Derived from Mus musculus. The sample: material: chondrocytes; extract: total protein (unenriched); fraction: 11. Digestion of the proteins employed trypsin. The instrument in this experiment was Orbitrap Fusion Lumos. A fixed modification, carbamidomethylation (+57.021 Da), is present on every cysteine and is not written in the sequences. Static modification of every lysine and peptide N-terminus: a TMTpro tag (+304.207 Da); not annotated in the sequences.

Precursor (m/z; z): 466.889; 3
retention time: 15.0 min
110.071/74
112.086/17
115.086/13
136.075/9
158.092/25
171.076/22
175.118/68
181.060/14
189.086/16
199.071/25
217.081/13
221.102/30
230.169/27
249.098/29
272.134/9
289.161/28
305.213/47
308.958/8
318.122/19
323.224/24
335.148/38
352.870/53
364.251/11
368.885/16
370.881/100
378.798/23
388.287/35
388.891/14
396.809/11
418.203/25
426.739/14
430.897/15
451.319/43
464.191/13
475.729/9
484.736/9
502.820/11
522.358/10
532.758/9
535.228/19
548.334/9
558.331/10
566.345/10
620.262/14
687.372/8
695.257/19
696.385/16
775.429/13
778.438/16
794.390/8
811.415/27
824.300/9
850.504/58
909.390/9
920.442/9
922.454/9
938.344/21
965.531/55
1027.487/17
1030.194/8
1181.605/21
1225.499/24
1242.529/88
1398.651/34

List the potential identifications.
RNECAECR, probability 99%

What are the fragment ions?
175.118,y1 +R
335.148,y2 +C
464.191,y3 +E
535.228,y4 +A
695.257,y5 +C
824.300,y6 +E
938.344,y7 +N
532.758,b6++
158.092,y1-NH3
318.122,y2-NH3
558.331,b2-NH3
687.372,b3-NH3
1398.651,prec
112.086,immonium R-NH3
305.213,cleaved tag

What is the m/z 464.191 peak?
m/z 464.191: y3, the last 3 residues (ECR), charge 1+.

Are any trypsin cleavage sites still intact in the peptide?
Cleavage did not occur after R1; the total is 1.

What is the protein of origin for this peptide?
Zinc finger protein 334 (Zfp334, A2A4U6), residues 235 to 242.